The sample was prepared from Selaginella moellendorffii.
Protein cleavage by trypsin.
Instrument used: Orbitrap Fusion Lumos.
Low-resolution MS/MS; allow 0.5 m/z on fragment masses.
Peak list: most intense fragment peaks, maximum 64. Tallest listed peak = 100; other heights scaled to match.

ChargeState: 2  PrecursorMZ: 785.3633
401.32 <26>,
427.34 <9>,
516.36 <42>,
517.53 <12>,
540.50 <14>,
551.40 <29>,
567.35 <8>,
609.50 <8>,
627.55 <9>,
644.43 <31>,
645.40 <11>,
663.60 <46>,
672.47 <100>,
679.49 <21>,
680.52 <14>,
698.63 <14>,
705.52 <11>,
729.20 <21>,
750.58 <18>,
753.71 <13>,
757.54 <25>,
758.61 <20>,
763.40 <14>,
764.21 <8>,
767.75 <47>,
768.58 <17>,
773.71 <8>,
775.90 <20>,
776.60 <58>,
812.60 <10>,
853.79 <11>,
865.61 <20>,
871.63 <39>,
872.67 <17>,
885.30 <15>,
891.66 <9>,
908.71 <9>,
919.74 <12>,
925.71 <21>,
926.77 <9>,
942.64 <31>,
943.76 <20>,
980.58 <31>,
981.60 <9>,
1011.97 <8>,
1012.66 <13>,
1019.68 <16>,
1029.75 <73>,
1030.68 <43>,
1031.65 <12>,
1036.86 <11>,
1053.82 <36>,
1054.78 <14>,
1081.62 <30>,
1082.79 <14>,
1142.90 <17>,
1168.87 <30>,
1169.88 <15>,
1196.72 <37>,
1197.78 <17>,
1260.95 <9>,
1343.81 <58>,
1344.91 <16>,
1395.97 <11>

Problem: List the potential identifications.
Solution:
1. ILFDTDDAQNFDR (prob. 99%)

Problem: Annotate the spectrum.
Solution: y4 (551.40), y11^2+ (672.47), y5 (679.49), b6 (705.52), y12^2+ (729.20), y6 (750.58), precursor-H2O^2+ (776.60), y7 (865.61), b8 (891.66), y8 (980.58), y8 isotope (981.60), b9 (1019.68), y9 (1081.62), y9 isotope (1082.79), y10 (1196.72), y10 isotope (1197.78), y11 (1343.81), y11 isotope (1344.91)